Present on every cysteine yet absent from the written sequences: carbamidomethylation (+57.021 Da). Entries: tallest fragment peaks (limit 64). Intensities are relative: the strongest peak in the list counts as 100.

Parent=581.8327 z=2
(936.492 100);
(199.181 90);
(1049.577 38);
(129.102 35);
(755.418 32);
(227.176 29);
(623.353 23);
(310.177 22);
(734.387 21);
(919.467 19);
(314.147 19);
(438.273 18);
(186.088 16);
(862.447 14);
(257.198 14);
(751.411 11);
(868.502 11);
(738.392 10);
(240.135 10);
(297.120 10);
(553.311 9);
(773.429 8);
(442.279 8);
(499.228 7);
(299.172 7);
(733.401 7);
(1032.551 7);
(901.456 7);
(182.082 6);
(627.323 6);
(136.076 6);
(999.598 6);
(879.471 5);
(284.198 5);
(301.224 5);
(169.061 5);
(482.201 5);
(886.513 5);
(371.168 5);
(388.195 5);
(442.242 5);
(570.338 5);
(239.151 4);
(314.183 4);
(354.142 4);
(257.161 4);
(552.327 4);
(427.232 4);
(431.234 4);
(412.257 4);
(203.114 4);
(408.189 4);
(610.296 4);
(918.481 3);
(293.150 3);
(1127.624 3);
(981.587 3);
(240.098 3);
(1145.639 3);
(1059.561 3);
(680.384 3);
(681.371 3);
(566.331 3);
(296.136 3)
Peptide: LLGQQGQKKY, probability 0.99
Mods: none
Cleavages seen: 9 of 9
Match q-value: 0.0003
Fragment annotation: 136.076 immonium Y, 182.082 y1, 186.088 GQ internal, 199.181 a2, 227.176 b2, 257.161 QK internal, 257.198 KK internal, 284.198 b3, 293.150 y2-NH3, 299.172 LGQ internal, 310.177 y2, 314.147 GQQ internal, 314.183 GQK internal, 371.168 GQQG internal, 412.257 b4, 427.232 LGQQ internal, 438.273 y3, 442.242 QGQK internal, 442.279 GQKK internal, 566.331 y4, 623.353 y5, 734.387 y6-NH3, 751.411 y6, 862.447 y7-NH3, 879.471 y7, 919.467 y8-NH3, 936.492 y8, 981.587 b9, 1032.551 y9-NH3, 1049.577 y9

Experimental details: This one is from Caenorhabditis elegans. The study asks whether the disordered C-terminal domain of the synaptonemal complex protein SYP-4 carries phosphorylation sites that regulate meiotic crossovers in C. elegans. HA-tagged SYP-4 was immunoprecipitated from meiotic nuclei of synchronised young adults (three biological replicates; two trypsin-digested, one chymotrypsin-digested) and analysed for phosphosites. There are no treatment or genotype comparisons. Sample details: strain: syp-4::ha(ie29); gfp::cosa-1(meIs8); genotype: HA-tagged SYP-4, GFP-tagged COSA-1; material: meiotic nuclei from germline; time: young adult (48 hours after L1); medium: peptone-enriched nematode growth medium with E. coli OP50; treatment: bait: anti-HA antibody (SYP-4::HA); extract: anti-HA immunoprecipitation, in-gel digestion. Protease for the digest: chymotrypsin.